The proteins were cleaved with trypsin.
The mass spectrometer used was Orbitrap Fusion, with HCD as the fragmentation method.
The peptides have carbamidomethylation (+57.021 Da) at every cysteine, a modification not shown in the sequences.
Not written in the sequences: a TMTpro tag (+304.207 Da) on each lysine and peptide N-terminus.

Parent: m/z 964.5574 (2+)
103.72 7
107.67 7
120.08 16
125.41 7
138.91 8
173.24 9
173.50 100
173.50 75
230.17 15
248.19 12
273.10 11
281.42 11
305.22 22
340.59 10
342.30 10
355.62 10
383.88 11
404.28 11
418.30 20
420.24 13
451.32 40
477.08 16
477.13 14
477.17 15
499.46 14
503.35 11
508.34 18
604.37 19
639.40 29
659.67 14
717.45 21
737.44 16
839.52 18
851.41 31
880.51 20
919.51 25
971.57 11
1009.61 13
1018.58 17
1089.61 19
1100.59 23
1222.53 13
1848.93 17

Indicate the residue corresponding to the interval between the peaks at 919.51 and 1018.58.
The residue matching the gap of 99.07 is valine (V), residue mass 99.07.

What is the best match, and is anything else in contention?
LEGLSDVASISTK, probability 0.90

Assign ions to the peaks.
451.32 y1, 639.40 y3, 919.51 b6, 305.22 whole tag, 717.45 b4, 418.30 b1, 1089.61 b8, 604.37 b3, 839.52 y5, 1018.58 b7